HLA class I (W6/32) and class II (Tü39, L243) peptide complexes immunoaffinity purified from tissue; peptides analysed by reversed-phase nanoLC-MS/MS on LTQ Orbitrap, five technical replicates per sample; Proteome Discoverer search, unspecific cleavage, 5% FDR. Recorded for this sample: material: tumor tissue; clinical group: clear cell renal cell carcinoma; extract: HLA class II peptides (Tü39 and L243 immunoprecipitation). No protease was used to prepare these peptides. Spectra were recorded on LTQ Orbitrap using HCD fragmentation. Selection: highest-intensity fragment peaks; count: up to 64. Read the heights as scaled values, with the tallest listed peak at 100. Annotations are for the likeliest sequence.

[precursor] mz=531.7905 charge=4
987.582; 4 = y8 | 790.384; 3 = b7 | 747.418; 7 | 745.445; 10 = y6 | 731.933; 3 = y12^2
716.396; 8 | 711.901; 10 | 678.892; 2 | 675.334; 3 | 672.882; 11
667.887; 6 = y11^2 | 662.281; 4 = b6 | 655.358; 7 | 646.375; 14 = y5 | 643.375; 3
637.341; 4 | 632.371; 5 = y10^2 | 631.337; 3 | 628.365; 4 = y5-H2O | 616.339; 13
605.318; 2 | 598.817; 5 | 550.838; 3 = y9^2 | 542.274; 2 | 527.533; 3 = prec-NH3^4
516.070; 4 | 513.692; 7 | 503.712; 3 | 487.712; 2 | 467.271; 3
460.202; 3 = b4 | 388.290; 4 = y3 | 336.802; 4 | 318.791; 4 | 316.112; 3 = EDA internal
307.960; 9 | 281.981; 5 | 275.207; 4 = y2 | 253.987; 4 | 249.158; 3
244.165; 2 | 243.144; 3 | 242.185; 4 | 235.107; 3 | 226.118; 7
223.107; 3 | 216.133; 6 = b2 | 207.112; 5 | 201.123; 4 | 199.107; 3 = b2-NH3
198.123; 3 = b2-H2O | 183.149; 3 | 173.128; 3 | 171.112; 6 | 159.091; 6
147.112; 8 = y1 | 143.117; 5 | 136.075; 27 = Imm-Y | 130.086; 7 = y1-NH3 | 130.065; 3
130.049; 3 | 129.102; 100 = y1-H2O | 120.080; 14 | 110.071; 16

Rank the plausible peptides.
SKEDAMKAYINKVEELKK (confident, 99%)

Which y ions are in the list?
y1, y2, y3, y5, y6, y8, y9, y10, y11 and y12.

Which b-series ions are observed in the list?
b2, b4, b6 and b7.

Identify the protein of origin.
Acyl-CoA-binding protein (DBI, P07108), residues 66 to 83.

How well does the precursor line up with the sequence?
We calculate m/z 531.7897, so the error is +1.5 ppm.